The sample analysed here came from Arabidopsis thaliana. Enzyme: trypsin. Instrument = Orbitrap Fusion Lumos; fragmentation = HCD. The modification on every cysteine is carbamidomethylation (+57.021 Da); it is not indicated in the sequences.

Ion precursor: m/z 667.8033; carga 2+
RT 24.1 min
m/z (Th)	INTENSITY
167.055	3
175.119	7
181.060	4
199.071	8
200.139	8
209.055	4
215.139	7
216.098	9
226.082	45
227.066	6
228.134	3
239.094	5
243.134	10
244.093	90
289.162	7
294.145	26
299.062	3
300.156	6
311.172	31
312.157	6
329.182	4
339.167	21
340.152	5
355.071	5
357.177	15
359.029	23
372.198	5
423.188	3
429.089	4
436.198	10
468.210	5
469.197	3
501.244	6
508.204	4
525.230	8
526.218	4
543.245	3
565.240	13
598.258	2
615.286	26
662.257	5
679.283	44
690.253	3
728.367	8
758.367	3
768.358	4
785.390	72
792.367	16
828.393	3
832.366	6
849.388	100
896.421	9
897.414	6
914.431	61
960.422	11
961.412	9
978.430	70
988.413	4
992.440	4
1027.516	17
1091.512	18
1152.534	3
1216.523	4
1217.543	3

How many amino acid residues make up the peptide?
It contains 11 residues.

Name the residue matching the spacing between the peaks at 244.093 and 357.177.
Delta = 113.084; match: leucine or isoleucine (L/I) (residue mass 113.084).

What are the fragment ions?
175.119 [y1+], 289.162 [y2+], 436.198 [y3+], 565.240 [y4+], 679.283 [y5+], 792.367 [y6+], 849.388 [y7+], 978.430 [y8+], 1091.512 [y9+], 244.093 [b2+], 357.177 [b3+], 543.245 [b5+], 372.198 [y3-CH4SO+], 501.244 [y4-CH4SO+], 615.286 [y5-CH4SO+], 662.257 [y5-NH3+], 728.367 [y6-CH4SO+], 785.390 [y7-CH4SO+], 832.366 [y7-NH3+], 914.431 [y8-CH4SO+], 960.422 [y8-H2O+], 961.412 [y8-NH3+], 1027.516 [y9-CH4SO+], 226.082 [b2-H2O+], 227.066 [b2-NH3+], 339.167 [b3-H2O+], 340.152 [b3-NH3+], 468.210 [b4-H2O+], 469.197 [b4-NH3+], 525.230 [b5-H2O+], 526.218 [b5-NH3+], 216.098 [a2+], 329.182 [a3+], 200.139 [int NI-CO], 215.139 [int IE-CO], 228.134 [int NI], 243.134 [int IE], 300.156 [int IEG]

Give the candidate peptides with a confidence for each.
1) ENIEGLNEM[Oxidation]NR, probability 0.99

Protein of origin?
YTH domain-containing protein ECT3 (ECT3, F4K1Z0), residues 196 to 206; it is shared, with other genes numbering 4.

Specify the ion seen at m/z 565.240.
The peak at m/z 565.240 belongs to y4+, i.e. the last 4 residues (EMNR), charge 1+.

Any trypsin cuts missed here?
The peptide contains none.